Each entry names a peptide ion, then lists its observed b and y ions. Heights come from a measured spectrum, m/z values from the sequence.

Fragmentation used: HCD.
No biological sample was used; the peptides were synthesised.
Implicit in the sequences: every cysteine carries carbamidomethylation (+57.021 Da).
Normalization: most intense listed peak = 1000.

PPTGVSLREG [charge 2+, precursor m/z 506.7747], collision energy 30
195.113,70 [b2]
296.160,40 [b3]
353.182,30 [b4]
404.737,30 [b8^2]
409.722,30 [y8^2]
452.250,20 [b5]
458.248,1000 [y9^2]
469.259,20 [b9^2]
561.299,230 [y5]
660.367,70 [y6]
717.389,350 [y7]
818.437,460 [y8]
915.489,660 [y9]

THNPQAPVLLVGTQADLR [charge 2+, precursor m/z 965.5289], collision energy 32
175.119,60 [y1]
239.114,830 [b2]
288.203,390 [y2]
353.157,620 [b3]
578.268,40 [b5]
649.305,140 [b6]
760.395,170 [y7]
789.454,60 [y15^2]
859.463,130 [y8]
972.547,140 [y9]
1085.631,110 [y10]
1281.753,1000 [y12]
1352.790,200 [y13]
1577.901,880 [y15]
1691.944,200 [y16]

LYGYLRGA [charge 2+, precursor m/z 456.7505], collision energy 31
277.155,50 [b2]
303.178,20 [y3]
334.176,40 [b3]
416.262,70 [y4]
579.325,80 [y5]
636.346,1000 [y6]
799.410,380 [y7]

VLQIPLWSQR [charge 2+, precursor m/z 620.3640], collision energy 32
175.119,20 [y1]
213.160,110 [b2]
341.218,340 [b3]
390.210,30 [y3]
393.716,70 [y6^2]
454.302,20 [b4]
576.289,50 [y4]
689.373,30 [y5]
786.426,1000 [y6]
899.510,160 [y7]
1027.568,140 [y8]

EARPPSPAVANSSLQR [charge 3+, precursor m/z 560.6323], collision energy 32
175.119,160 [y1]
303.178,80 [y2]
352.688,30 [y6^2]
357.188,70 [b3]
368.193,170 [b7^2]
403.711,250 [b8^2]
416.262,130 [y3]
453.246,230 [b9^2]
488.764,110 [b10^2]
503.294,300 [y4]
521.786,80 [y10^2]
545.786,20 [b11^2]
589.302,30 [b12^2]
590.326,480 [y5]
638.326,400 [b6]
704.369,970 [y6]
740.405,30 [y14^2]
775.406,970 [y7]
806.416,1000 [b8]
874.474,310 [y8]
905.484,240 [b9]
945.511,110 [y9]
976.521,80 [b10]
1042.564,20 [y10]

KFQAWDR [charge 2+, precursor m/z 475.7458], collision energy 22
175.119,220 [y1]
276.171,90 [b2]
290.146,10 [y2]
404.229,40 [b3]
411.698,50 [y6^2]
547.262,210 [y4]
661.346,20 [b5]
675.321,540 [y5]
776.373,150 [b6]
822.389,1000 [y6]

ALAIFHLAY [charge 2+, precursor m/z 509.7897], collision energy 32
182.081,280 [y1]
185.128,1000 [b2]
253.118,50 [y2]
256.166,330 [b3]
366.202,20 [y3]
382.211,20 [y6^2]
503.261,280 [y4]
516.318,20 [b5]
650.330,280 [y5]
653.377,550 [b6]
763.414,160 [y6]
766.461,90 [b7]
834.451,520 [y7]
837.498,50 [b8]
947.535,20 [y8]